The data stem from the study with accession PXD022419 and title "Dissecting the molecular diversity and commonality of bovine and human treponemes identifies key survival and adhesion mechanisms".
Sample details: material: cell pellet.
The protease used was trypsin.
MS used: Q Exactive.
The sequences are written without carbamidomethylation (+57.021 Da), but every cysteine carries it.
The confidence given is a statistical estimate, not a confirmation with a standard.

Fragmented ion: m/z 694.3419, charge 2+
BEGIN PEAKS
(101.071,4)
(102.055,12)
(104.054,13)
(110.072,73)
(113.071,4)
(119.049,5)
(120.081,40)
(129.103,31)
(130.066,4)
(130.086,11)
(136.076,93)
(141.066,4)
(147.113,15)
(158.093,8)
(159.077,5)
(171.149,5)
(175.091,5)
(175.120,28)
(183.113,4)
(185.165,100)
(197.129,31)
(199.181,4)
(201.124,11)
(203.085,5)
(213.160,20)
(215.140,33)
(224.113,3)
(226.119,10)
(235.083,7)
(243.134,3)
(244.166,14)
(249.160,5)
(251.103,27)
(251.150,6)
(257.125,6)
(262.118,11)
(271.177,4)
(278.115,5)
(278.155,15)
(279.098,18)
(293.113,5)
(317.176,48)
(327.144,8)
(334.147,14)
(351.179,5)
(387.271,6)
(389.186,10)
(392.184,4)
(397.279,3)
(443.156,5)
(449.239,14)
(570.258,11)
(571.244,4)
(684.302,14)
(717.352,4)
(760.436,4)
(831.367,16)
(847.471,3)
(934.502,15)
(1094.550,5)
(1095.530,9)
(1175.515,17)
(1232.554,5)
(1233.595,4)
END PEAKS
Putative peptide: VIGTWFNYEMK (confidence 0.99)
Mods: none
Chemical formula: C66H94N14O17S
Calculated monoisotopic mass: 1386.6642 Da
Precursor mass error: +3.6 ppm
Intensity explained: 49%
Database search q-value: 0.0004
Stretches of unproven order: V1-I2, G3-W5, Y8-E9
Peak assignments: [(185.165, "a2"), (136.076, "Y immonium"), (120.081, "F immonium"), (129.103, "y1-H2O"), (213.160, "b2"), (1175.515, "y9"), (831.367, "y6"), (147.113, "y1"), (278.155, "y2"), (684.302, "y5"), (334.147, "y5-NH3++"), (104.054, "M immonium"), (102.055, "E immonium"), (130.086, "y1-NH3"), (570.258, "y4"), (262.118, "internal-FN"), (389.186, "y3-H2O"), (159.077, "internal-GT"), (293.113, "internal-YE"), (278.115, "internal-NY"), (141.066, "internal-GT-H2O")]
Likely also present: ELDYIVVNHLEPDHCSSMIEVLR (4+), giving y1 175.120, b2 243.134, y3 387.271, y6 760.436, y7 847.471, y8 934.502